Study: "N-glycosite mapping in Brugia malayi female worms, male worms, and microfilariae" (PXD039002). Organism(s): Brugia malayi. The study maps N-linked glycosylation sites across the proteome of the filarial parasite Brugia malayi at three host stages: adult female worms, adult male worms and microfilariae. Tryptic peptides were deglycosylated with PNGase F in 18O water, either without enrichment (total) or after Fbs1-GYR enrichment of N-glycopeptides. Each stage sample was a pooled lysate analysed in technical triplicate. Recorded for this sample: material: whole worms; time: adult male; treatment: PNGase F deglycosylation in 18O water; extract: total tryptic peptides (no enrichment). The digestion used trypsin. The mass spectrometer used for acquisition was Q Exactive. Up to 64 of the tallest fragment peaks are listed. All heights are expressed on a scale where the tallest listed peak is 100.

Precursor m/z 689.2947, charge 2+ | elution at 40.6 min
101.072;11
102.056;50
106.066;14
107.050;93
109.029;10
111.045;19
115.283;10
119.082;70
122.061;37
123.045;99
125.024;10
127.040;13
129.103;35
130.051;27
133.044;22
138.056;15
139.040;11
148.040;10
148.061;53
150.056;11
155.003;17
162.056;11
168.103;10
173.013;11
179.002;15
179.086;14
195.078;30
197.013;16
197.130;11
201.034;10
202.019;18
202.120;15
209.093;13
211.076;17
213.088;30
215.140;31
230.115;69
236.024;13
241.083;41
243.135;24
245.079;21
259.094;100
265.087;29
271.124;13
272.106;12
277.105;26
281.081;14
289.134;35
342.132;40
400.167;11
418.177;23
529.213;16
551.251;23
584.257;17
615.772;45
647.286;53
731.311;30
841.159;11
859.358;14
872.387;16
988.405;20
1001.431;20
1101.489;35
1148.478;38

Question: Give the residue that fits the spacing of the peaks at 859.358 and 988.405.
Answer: The residue matching the gap of 129.047 is glutamate (E), residue mass 129.043.

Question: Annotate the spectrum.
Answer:
y2-18	259.094
b2	230.115
y1	148.061
b5	647.286
immonium E	102.056
b10(2+)	615.772
int EPD	342.132
y9	1148.478
b9	1101.489
y6	731.311
b2-17	213.088
y1-18	130.051
y2	277.105
b9(2+)	551.251
int C(cam)KE	418.177
immonium C(cam)	133.044
b8	988.405
int PDELE	584.257
a2	202.120
b7	859.358
int C(cam)KE-18	400.167
immonium Q	101.072

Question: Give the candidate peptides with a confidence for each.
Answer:
  TQC(cam)KEPDELEE (0.99)

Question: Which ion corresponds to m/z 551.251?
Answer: The peak at m/z 551.251 is b9(2+): the first 9 residues (TQCKEPDEL), charge 2+.

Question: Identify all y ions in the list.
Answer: y1, y2, y6 and y9.